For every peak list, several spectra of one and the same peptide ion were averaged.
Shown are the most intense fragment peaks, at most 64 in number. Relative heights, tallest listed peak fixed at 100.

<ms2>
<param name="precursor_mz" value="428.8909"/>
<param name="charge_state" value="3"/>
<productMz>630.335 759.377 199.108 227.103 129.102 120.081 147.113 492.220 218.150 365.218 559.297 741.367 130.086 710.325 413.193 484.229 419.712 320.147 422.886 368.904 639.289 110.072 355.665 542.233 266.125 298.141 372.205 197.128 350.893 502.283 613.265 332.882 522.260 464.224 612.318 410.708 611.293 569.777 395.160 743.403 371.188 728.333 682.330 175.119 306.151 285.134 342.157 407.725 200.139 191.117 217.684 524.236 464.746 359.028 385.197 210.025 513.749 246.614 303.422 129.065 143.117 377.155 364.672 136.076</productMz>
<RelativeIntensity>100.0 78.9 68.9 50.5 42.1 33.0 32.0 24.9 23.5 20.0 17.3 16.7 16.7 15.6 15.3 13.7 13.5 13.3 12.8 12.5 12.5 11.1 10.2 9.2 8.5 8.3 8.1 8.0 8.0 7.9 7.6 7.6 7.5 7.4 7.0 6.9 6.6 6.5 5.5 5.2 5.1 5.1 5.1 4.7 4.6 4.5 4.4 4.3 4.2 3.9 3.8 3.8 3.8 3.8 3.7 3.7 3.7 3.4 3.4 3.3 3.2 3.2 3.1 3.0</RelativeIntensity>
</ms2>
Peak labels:
147.113: y1 +K
218.150: y2 +A
365.218: y3 +F
559.297: y5 +GH
630.335: y6 +A
759.377: y7 +E
569.777: b10^2
129.102: y1-H2O
130.086: y1-NH3
200.139: y2-H2O
741.367: y7-H2O
371.188: y7-H2O^2
419.712: y8-H2O^2
422.886: parent-H2O^3
129.065: internal AG
199.108: internal PE-CO
227.103: internal PE
266.125: internal AGH
285.134: internal HF
298.141: internal PEA
342.157: internal GHF
413.193: internal AGHF
492.220: internal PEAGH
639.289: internal PEAGHF
110.072: immonium H
120.081: immonium F
Rank 1: (succ)-VTKPEAGHFAK
Chance of being right: 98%
Formula: C58H89N15O18
Monoisotopic mass: 1283.6510 Da
From protein: Large ribosomal subunit protein uL3 (rplC, P60438)
Species: Escherichia coli

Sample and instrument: The sample under study is from Escherichia coli. Precursor fragmentation: HCD.